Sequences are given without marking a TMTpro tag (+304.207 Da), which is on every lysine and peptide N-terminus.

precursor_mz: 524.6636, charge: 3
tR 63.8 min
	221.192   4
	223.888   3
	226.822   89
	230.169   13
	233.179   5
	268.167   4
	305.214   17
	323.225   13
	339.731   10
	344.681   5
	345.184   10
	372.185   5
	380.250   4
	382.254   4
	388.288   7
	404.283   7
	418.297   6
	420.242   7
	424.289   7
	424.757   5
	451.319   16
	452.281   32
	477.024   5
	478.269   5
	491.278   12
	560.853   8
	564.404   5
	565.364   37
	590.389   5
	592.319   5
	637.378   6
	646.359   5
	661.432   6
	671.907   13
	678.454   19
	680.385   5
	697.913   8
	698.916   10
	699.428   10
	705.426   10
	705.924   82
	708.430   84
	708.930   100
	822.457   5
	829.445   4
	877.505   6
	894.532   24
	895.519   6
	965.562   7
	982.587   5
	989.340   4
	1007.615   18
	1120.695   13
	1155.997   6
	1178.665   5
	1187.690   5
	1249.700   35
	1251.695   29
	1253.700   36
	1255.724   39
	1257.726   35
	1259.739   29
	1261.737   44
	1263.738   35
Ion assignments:
| m/z | ion |
|---|---|
| 339.731 | y(3)++ |
| 1007.615 | y(6)+ |
| 1120.695 | y(7)+ |
| 560.853 | y(7)++ |
| 452.281 | b(1)+ |
| 565.364 | b(2)+ |
| 678.454 | b(3)+ |
| 894.532 | b(5)+ |
| 965.562 | b(6)+ |
| 699.428 | b(7)++ |
| 590.389 | y(2)-NH3+ |
| 661.432 | y(3)-NH3+ |
| 877.505 | y(5)-NH3+ |
| 424.289 | a(1)+ |
| 305.214 | tag ion |
Candidate: FILSEAKR
ID confidence: 99%
Modifications: only the fixed ones; Formula: C60[13C]14H124N14[15N]4O18; Precursor mass error: -0.2 ppm; Matched intensity: 20%; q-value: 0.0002; Protein: Uncharacterized protein (Bd0857, Q6MPJ6); Organism: Bdellovibrio bacteriovorus; Neutral mass: 1570.969 Da; Order not fixed by the main ion series: S4-E5

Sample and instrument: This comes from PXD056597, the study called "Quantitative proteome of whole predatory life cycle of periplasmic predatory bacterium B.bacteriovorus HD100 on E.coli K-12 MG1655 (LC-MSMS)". The biological source of the sample is Bdellovibrio bacteriovorus HD100. Recorded for this sample: strain: HD100 and K-12 MG1655; material: cell pellet; genotype: wild type; medium: Ca/HEPES buffer. The digestion used trypsin. The instrument in this experiment was Orbitrap Fusion Lumos.